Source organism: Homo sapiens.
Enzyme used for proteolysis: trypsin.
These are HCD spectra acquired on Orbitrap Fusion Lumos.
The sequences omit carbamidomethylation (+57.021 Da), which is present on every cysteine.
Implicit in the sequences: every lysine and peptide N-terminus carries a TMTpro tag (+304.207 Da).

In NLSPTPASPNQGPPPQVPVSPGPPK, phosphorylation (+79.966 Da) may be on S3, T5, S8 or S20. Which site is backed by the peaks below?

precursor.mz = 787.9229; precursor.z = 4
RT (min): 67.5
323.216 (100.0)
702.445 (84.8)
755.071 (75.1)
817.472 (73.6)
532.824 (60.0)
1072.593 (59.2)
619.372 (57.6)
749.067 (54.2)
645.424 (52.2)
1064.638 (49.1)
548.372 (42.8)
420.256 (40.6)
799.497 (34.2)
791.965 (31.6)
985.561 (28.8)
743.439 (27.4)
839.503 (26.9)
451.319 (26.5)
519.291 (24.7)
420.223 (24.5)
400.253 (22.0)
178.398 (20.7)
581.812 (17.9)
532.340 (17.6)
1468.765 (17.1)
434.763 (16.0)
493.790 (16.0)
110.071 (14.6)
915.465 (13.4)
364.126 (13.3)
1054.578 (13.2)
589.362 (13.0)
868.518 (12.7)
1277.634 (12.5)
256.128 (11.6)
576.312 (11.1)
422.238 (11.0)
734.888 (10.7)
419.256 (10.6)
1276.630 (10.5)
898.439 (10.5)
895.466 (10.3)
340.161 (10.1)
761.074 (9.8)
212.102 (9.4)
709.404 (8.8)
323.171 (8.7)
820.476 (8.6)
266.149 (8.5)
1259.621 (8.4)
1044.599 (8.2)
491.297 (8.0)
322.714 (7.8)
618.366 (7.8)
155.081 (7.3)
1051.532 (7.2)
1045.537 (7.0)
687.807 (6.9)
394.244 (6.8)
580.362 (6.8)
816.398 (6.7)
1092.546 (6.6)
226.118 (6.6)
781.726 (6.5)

The site is S20, that is, NLSPTPASPNQGPPPQVPVS[Phospho]PGPPK. Localization to S20 is in line with y8^2 at 581.812, b8 at 1072.593 and b12 at 1468.765; localization to S8 is not. Looking at b5 at 817.472, b7 at 985.561 and b8 at 1072.593, the match is with S20, not with T5. The assignment to S20 agrees with b3 at 619.372, b5 at 817.472 and b8 at 1072.593, while the assignment to S3 does not.

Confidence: 0.99
Identified fragments: 323.22 [y3^2], 702.45 [y4], 817.47 [b5], 532.82 [y8-H3PO4^2], 1072.59 [b8], 619.37 [b3], 645.42 [y3], 1064.64 [y8-H3PO4], 548.37 [y2], 799.50 [y5], 791.97 [y13-H3PO4^2], 985.56 [b7], 743.44 [y12-H3PO4^2], 451.32 [y1], 519.29 [int(PPPQV)], 420.22 [int(PPPQ)], 400.25 [y5^2], 581.81 [y8^2], 532.34 [b2], 1468.77 [b12], 434.76 [y6-H3PO4^2], 364.13 [int(PVS[Phospho])], 1054.58 [b8-H2O], 868.52 [y6-H3PO4], 256.13 [int(PAS)], 422.24 [int(PPQV)], 419.26 [b1], 340.16 [int(PNQ)], 212.10 [int(PN)], 323.17 [int(PPQ)], 820.48 [y14-H3PO4^2], 1044.60 [a8], 155.08 [int(GP)], 226.12 [int(PQ)]